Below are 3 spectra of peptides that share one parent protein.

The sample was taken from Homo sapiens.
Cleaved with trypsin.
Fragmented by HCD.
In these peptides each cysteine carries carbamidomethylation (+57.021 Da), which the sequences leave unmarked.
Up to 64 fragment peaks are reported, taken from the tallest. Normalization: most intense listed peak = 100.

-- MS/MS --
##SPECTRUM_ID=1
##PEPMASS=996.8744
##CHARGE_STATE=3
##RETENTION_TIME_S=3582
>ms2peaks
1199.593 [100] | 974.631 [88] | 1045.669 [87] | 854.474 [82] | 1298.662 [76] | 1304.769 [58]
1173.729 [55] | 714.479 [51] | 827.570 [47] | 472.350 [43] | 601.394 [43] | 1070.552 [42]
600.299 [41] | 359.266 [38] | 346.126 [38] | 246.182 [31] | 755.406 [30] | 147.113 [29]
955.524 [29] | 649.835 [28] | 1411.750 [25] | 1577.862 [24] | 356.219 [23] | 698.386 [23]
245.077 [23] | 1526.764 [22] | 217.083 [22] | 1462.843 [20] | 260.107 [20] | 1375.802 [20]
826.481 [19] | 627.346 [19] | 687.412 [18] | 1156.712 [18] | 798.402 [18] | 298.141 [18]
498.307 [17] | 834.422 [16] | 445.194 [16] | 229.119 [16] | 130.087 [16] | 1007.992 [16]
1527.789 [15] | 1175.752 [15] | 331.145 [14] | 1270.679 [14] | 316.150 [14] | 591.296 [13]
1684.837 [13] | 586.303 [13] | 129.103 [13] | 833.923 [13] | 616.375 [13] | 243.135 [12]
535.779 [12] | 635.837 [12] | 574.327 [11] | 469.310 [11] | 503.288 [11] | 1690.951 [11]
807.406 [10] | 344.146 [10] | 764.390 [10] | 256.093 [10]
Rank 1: IRLDEAGVTDEVLDSAMQAFLLEIIVK, 99%
Annotation: 129.103 y(1)-H2O, 130.087 y(1)-NH3, 147.113 y(1), 217.083 int. TD, 229.119 int. LD, 243.135 int. LE, 245.077 int. DE, 246.182 y(2), 260.107 int. MQ, 298.141 int. VTD-H2O, 316.150 int. VTD, 331.145 int. AMQ, 344.146 int. DEV, 346.126 int. TDE, 356.219 int. LLE, 359.266 y(3), 445.194 int. VTDE, 472.350 y(4), 498.307 b(4), 503.288 int. FLLE, 535.779 b(10)++, 591.296 b(11)-H2O++, 600.299 b(11)++, 601.394 y(5), 627.346 b(5), 649.835 b(12)++, 698.386 b(6), 714.479 y(6), 755.406 b(7), 798.402 b(15)-H2O++, 807.406 b(15)++, 826.481 a(8), 827.570 y(7), 833.923 b(16)-H2O++, 834.422 b(16)-H2O++ M+1, 854.474 b(8), 955.524 b(9), 974.631 y(8), 1007.992 b(19)++, 1045.669 y(9), 1070.552 b(10), 1173.729 y(10), 1199.593 b(11), 1298.662 b(12), 1304.769 y(11), 1375.802 y(12), 1411.750 b(13), 1462.843 y(13), 1526.764 b(14), 1577.862 y(14), 1684.837 b(16), 1690.951 y(15)

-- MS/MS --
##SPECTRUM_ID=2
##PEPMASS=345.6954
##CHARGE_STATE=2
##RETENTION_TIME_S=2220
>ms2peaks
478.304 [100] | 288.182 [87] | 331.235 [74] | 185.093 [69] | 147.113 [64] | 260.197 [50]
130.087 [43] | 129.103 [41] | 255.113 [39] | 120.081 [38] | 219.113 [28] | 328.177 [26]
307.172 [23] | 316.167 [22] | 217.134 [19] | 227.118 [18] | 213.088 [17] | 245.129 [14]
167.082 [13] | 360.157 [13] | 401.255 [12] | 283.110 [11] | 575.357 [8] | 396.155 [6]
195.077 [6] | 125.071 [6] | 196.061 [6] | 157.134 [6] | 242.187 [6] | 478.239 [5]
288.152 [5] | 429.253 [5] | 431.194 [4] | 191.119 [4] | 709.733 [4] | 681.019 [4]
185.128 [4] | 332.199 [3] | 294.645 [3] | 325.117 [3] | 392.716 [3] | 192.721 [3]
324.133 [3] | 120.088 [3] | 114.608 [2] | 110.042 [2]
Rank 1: DPFALK, 99%
Annotation: 120.081 imm. F, 129.103 y(1)-H2O, 130.087 y(1)-NH3, 147.113 y(1), 157.134 int. AL-CO, 185.093 a(2), 185.128 int. AL, 191.119 int. FA-CO, 195.077 b(2)-H2O, 213.088 b(2), 217.134 int. PF-CO, 219.113 int. FA, 242.187 y(2)-H2O, 245.129 int. PF, 260.197 y(2), 288.182 y(5)++, 316.167 int. PFA, 331.235 y(3), 332.199 int. FAL, 360.157 b(3), 429.253 int. PFAL, 431.194 b(4), 478.304 y(4), 575.357 y(5)

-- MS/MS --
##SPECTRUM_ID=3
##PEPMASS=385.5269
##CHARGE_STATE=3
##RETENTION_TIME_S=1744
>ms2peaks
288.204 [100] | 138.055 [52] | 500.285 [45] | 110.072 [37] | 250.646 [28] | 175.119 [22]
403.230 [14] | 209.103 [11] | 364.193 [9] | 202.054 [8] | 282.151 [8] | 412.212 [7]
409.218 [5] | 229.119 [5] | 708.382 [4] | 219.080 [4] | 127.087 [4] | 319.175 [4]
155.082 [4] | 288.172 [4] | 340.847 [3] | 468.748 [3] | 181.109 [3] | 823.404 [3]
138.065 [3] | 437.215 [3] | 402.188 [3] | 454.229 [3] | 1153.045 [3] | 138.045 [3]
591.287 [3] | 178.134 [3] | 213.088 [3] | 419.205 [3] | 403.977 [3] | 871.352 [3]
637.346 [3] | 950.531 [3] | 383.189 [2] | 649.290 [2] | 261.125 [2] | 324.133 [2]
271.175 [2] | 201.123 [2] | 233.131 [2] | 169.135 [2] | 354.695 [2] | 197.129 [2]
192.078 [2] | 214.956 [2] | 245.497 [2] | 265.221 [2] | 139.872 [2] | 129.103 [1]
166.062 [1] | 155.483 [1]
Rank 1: AM(ox)LDAHPDIR, 99%
Annotation: 110.072 imm. H, 155.082 b(2)-CH4SO, 175.119 y(1), 181.109 int. AH-CO, 201.123 int. LD-CO, 209.103 int. AH, 213.088 int. PD, 219.080 b(2), 229.119 int. LD, 233.131 int. M(ox)L-CO, 250.646 y(4)++, 261.125 int. M(ox)L, 271.175 y(2)-NH3, 288.204 y(2), 319.175 y(5)++, 324.133 int. DAH, 354.695 y(6)++, 364.193 precursor-CH4SO+++, 403.230 y(3), 412.212 y(7)++, 437.215 int. LDAH, 454.229 b(5)-CH4SO, 468.748 y(8)++, 500.285 y(4), 591.287 b(6)-CH4SO, 637.346 y(5), 708.382 y(6), 823.404 y(7)

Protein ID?
Protein-tyrosine sulfotransferase 1 (TPST1, O60507).

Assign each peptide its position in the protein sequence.
AMLDAHPDIR (87-96), IRLDEAGVTDEVLDSAMQAFLLEIIVK (122-148), DPFALK (160-165).

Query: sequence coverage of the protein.
That is 43 of 370 residues, so 12%.